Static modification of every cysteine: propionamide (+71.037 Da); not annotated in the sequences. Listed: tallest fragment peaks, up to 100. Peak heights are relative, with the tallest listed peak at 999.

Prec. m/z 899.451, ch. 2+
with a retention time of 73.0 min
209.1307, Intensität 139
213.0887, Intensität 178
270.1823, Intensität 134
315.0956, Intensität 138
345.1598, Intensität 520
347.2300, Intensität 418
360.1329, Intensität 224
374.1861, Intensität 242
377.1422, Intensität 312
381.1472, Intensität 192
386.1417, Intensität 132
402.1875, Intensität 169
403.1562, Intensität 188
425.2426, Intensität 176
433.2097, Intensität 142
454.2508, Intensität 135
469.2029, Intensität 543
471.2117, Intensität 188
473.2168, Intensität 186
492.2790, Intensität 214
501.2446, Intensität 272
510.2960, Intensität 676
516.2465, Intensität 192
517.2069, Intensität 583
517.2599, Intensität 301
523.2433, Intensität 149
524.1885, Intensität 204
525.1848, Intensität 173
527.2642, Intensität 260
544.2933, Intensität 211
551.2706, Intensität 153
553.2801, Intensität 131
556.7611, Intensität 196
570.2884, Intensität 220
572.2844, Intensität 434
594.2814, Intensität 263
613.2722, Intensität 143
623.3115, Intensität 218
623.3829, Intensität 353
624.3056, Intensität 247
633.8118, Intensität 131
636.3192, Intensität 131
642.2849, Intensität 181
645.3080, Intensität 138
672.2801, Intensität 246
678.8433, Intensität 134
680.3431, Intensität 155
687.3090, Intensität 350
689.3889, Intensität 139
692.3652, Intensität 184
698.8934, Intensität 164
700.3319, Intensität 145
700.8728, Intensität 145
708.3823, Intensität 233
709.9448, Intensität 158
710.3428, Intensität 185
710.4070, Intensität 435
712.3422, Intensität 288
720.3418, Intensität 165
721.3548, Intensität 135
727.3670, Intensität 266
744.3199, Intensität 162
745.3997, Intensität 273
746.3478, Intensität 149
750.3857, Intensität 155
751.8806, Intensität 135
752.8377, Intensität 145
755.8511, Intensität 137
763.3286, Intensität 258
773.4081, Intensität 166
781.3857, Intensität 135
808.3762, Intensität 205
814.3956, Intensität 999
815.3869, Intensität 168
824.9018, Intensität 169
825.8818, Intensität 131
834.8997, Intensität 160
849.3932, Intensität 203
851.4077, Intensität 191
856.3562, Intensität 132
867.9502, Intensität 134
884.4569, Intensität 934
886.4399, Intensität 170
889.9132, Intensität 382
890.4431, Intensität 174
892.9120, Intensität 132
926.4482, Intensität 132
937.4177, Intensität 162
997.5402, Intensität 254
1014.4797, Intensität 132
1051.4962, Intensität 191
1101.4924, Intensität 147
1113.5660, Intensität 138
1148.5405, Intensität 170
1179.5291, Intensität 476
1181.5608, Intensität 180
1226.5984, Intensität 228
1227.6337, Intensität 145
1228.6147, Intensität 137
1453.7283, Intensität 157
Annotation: 345.1598 b3 | 347.2300 y3 | 360.1329 int ACGG | 374.1861 a4 | 402.1875 b4 | 492.2790 y4-H2O | 510.2960 y4 | 517.2069 int DNIC | 544.2933 a6 | 572.2844 b6 | 623.3829 y5 | 687.3090 b7 | 710.4070 y6 | 727.3670 y13^2+ | 814.3956 y14^2+ | 884.4569 y7 | 890.4431 p-H2O^2+ | 997.5402 y8 | 1226.5984 y10 | 1453.7283 y13
ID: VACGGLDNICSIYSLK (confident)
Modified residues: only the fixed ones; Calculated mass: 1796.8801 Da; Cleavages seen: 11 of 15; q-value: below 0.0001; Protein: Guanine nucleotide-binding protein G(I)/G(S)/G(T) subunit beta-2 (GNB2, P62879); Residues: 112-127; Cleavage: one end was not made by the enzyme

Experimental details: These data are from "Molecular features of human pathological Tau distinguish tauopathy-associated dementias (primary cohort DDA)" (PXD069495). organism=Homo sapiens. Sample conditions: material: cerebral cortex; clinical group: chronic traumatic encephalopathy; extract: sarkosyl-insoluble fraction. The enzyme used for digestion was trypsin. The instrument in this experiment was timsTOF Pro.